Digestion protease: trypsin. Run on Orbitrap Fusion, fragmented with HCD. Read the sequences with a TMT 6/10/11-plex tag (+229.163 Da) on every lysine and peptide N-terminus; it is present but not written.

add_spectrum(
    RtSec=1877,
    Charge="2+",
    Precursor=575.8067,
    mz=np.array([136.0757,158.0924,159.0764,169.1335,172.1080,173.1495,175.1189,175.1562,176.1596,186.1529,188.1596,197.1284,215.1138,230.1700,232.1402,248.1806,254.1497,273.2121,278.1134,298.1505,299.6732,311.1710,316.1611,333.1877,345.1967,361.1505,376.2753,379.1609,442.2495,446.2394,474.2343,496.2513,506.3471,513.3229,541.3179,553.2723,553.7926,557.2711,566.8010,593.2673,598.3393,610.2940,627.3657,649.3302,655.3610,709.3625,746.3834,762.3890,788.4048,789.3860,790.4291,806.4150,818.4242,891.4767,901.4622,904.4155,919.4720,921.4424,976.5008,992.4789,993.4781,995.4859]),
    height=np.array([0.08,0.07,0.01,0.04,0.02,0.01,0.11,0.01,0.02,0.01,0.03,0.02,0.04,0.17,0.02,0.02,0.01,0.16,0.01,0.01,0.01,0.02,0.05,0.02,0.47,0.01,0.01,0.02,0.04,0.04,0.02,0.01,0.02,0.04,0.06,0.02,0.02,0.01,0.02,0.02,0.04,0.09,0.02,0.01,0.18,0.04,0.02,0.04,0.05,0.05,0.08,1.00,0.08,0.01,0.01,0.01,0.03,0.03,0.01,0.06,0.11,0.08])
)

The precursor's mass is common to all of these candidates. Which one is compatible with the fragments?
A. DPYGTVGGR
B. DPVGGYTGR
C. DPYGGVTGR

Option B. The number of matched b and y ions is 8 for A, 16 for B and 10 for C.

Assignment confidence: confident, 99%
Annotation:
806.4150	y8
345.1967	b1
655.3610	b5
230.1700	cleaved tag
175.1189	y1
610.2940	y6
818.4242	b6
136.0757	immonium Y
790.4291	a6
158.0924	y1-NH3
541.3179	b3
316.1611	y3-NH3
789.3860	y8-NH3
788.4048	y8-H2O
215.1138	y2-NH3
513.3229	a3
598.3393	b4
442.2495	b2
709.3625	y7
169.1335	internal-PV-CO
919.4720	b7
593.2673	y6-NH3
474.2343	internal-PVGGY
232.1402	y2
566.8010	p-H2O²⁺
311.1710	internal-PVGG
553.2723	y5
379.1609	internal-GGYT
333.1877	y3
197.1284	internal-PV
627.3657	a5
254.1497	internal-PVG
976.5008	b8
278.1134	internal-GGY
891.4767	a7
496.2513	y4
159.0764	internal-TG
901.4622	b7-H2O